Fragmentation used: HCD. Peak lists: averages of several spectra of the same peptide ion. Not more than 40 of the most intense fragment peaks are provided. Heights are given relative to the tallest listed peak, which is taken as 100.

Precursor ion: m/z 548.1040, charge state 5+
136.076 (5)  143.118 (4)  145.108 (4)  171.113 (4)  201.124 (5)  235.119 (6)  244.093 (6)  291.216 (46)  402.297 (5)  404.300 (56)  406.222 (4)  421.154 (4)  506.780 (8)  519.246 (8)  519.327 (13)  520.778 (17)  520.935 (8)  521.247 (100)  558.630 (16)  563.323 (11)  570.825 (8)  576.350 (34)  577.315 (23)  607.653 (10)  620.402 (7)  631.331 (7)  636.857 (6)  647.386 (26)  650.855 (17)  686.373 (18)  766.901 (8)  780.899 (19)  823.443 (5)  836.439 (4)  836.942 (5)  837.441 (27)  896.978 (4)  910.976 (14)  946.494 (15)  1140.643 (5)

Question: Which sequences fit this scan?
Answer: [iTRAQ4plex]-FNDPHLK[iTRAQ4plex]PC[Carbamidomethyl]YLFAVVAGDLK[iTRAQ4plex], 99%

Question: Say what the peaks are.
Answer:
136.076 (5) [Y immonium]  143.118 (4) [internal AV-CO]  145.108 (4) [whole tag]  171.113 (4) [internal AV]  201.124 (5) [?]  235.119 (6) [internal PH]  244.093 (6) [internal AGD]  291.216 (46) [y1]  402.297 (5) [?]  404.300 (56) [y2]  406.222 (4) [b2]  421.154 (4) [internal PC[Carbamidomethyl]Y]  506.780 (8) [?]  519.246 (8) [?]  519.327 (13) [y3]  520.778 (17) [?]  520.935 (8) [b10(3+)]  521.247 (100) [b3]  558.630 (16) [b11(3+)]  563.323 (11) [?]  570.825 (8) [b7(2+)]  576.350 (34) [y4]  577.315 (23) [?]  607.653 (10) [b12(3+)]  620.402 (7) [internal PHLK[iTRAQ4plex]]  631.331 (7) [b13(3+)]  636.857 (6) [?]  647.386 (26) [y5]  650.855 (17) [?]  686.373 (18) [?]  766.901 (8) [?]  780.899 (19) [b10(2+)]  823.443 (5) [?]  836.439 (4) [?]  836.942 (5) [?]  837.441 (27) [b11(2+)]  896.978 (4) [?]  910.976 (14) [b12(2+)]  946.494 (15) [b13(2+)]  1140.643 (5) [b7]

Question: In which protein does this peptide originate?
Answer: Aminopeptidase N (M1AAP, O96935), residues 374 to 393.

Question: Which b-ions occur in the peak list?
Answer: b2, b3, b7, b10, b11, b12 and b13.

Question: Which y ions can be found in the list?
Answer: y1, y2, y3, y4 and y5.